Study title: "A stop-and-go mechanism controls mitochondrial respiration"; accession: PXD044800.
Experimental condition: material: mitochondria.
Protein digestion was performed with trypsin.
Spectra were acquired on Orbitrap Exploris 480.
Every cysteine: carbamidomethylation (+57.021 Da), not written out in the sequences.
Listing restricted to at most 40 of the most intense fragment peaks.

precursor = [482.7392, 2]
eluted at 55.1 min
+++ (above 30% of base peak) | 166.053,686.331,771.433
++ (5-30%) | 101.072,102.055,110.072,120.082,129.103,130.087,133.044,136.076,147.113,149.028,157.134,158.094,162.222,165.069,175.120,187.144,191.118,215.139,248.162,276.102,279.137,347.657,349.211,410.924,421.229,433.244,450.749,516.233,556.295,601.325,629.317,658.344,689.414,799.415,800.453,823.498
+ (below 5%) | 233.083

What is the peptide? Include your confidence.
RCQAIGLM[Oxidation]
Assignment confidence: 98%

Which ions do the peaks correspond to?
| m/z | ion |
|---|---|
| 166.053 | y_1 |
| 686.331 | b_6 |
| 601.325 | a_5 |
| 629.317 | b_5 |
| 799.415 | b_7 |
| 516.233 | b_4 |
| 102.055 | y_1-CH4SO |
| 658.344 | a_6 |
| 101.072 | imm(Q) |
| 279.137 | y_2 |
| 215.139 | y_2-CH4SO |
| 133.044 | imm(C(cam)) |

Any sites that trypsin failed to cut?
n = 1; after R1.